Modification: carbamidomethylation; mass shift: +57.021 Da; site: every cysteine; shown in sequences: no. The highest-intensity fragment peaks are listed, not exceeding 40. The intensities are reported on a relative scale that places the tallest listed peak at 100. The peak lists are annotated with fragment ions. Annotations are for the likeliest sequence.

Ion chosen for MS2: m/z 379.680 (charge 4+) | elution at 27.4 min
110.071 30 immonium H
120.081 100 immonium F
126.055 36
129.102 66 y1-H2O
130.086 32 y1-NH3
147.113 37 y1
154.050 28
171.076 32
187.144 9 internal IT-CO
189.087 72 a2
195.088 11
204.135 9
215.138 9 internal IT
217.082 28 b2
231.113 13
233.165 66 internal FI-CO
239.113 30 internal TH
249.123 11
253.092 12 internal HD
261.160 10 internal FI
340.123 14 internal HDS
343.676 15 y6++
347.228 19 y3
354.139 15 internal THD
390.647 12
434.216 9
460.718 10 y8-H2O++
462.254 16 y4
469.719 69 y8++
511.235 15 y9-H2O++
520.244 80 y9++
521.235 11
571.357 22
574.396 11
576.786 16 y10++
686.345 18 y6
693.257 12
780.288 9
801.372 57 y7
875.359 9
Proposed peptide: SEFITHDSHDSIK - high
Modified residues: none | Bond coverage: 9 of 12 | Source protein: Histone-lysine N-methyltransferase SETD2 (SETD2, Q9BYW2) | Residues: 638-650 | Species: Homo sapiens | Neutral mass: 1514.691 Da | Residues whose order the peaks leave open: S1-E2, S8-H9, S11-I12

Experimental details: Sample organism: Homo sapiens. Protease for the digest: trypsin. Fragmentation | HCD.